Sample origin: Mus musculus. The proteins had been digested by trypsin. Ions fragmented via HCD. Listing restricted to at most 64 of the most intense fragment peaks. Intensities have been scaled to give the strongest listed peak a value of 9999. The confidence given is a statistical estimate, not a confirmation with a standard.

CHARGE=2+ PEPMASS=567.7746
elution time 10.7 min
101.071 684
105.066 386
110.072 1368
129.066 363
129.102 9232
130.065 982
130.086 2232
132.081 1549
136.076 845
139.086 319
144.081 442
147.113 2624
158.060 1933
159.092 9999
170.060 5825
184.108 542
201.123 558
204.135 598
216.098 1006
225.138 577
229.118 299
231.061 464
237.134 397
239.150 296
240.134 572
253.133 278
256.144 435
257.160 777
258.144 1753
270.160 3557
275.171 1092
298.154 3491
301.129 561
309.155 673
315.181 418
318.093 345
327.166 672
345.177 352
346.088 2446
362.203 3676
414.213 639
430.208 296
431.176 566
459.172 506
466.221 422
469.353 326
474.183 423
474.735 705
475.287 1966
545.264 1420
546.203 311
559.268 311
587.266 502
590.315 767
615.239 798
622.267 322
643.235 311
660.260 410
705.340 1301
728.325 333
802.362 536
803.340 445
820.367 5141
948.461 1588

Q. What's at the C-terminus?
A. K (lysine).

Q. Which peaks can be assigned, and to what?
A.
  147.113 y1 +K
  275.171 y2 +Q
  362.203 y3 +S
  475.287 y4 +I
  590.315 y5 +D
  705.340 y6 +D
  820.367 y7 +D
  948.461 y8 +K
  474.735 y8^2
  315.181 b2 +WK
  430.208 b3 +D
  660.260 b5 +DD
  129.102 y1-H2O
  130.086 y1-NH3
  257.160 y2-H2O
  258.144 y2-NH3
  345.177 y3-NH3
  802.362 y7-H2O
  803.340 y7-NH3
  466.221 y8-NH3^2
  298.154 b2-NH3
  643.235 b5-NH3
  201.123 int IS
  216.098 int SQ
  229.118 int DI
  231.061 int DD
  346.088 int DDD
  431.176 int DDIS
  459.172 int DDDI
  474.183 int KDDD
  101.071 imm(Q)
  159.092 imm(W)

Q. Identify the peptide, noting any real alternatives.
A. WKDDDISQK
Est. probability: 99%